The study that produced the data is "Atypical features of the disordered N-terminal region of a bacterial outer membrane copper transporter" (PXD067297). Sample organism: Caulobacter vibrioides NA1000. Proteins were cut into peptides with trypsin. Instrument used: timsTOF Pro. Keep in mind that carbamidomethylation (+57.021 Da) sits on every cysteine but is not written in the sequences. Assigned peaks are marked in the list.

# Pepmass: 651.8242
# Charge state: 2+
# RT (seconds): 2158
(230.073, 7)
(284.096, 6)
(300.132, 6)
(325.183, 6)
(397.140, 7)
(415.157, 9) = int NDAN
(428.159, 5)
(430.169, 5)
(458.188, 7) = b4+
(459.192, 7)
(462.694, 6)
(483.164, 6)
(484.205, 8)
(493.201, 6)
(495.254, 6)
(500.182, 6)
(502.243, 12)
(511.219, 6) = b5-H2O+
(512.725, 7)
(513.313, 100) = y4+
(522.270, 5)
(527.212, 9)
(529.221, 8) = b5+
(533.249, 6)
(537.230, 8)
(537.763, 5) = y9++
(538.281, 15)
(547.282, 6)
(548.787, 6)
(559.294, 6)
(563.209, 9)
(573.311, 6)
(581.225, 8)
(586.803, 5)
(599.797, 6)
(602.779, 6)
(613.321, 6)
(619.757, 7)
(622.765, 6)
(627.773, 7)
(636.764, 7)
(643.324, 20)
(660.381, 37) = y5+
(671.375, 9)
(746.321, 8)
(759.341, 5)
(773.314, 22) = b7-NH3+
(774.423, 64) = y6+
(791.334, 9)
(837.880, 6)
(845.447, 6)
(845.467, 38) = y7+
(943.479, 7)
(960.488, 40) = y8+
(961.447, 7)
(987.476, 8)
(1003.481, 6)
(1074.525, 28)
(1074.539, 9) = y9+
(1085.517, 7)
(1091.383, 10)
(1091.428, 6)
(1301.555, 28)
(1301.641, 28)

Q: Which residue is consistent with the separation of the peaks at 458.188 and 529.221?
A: Spacing 71.033 -> alanine (A), residue mass 71.037.

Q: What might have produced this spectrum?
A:
#1 DLNDANFPQLR (99%)

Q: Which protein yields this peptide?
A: Lactate 2-monooxygenase (CCNA_01462, A0A0H3C9F1), residues 191 to 201.

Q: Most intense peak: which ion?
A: Peak m/z 513.313 -> y4+: the last 4 residues (PQLR), charge 1+.